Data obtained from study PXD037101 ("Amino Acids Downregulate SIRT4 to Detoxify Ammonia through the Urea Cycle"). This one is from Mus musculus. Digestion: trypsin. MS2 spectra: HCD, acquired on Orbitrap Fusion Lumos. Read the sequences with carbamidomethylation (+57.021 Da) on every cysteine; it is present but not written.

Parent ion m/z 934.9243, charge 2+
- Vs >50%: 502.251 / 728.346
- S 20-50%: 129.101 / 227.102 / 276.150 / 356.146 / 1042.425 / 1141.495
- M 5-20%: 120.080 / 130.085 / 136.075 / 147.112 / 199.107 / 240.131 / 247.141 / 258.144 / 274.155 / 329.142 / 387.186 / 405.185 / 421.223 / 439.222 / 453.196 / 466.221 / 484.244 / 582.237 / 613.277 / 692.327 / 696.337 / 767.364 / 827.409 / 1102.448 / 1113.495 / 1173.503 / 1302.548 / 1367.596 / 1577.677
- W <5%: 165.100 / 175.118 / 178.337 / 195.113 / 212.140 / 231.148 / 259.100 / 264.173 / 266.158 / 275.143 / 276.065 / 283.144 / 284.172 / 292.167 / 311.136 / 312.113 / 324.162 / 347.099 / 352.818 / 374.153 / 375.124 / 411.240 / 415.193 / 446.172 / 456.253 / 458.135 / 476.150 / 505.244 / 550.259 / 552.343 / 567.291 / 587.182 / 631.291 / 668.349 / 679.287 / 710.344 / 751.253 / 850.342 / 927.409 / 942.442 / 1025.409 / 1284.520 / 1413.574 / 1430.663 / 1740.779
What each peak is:
147.112 → y1
276.150 → y2
502.251 → y4
631.291 → y5
728.346 → y6
827.409 → y7
942.442 → y8
1173.503 → y10
1302.548 → y11
1577.677 → y13
292.167 → b2
567.291 → b4
696.337 → b5
767.364 → b6
927.409 → b7
1042.425 → b8
1141.495 → b9
1367.596 → b11
129.101 → y1-H2O
130.085 → y1-NH3
258.144 → y2-H2O
387.186 → y3-H2O
484.244 → y4-H2O
613.277 → y5-H2O
710.344 → y6-H2O
1284.520 → y11-H2O
1413.574 → y12-NH3
274.155 → b2-H2O
275.143 → b2-NH3
421.223 → b3-H2O
550.259 → b4-NH3
1025.409 → b8-NH3
264.173 → a2
411.240 → a3
1113.495 → a9
199.107 → int. PE-CO
227.102 → int. PE
276.065 → int. CD
283.144 → int. YF-CO
311.136 → int. YF
329.142 → int. QEA
347.099 → int. ACD
356.146 → int. EPE
446.172 → int. ACDV
453.196 → int. PEPE
582.237 → int. PEPEE
120.080 → imm. F
136.075 → imm. Y
First choice: KYFQEACDVPEPEEK
Conf.: almost certain
Modified residues: only the fixed ones
Precursor mass error: +2.3 ppm
Intensity explained: 81%
Cleavages seen: 11 of 14
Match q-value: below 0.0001
From protein: Ras GTPase-activating-like protein IQGAP2 (Iqgap2, Q3UQ44)
Measured neutral mass: 1867.834 Da
Residues the ladder does not order: K1-Y2, F3-Q4, P12-E13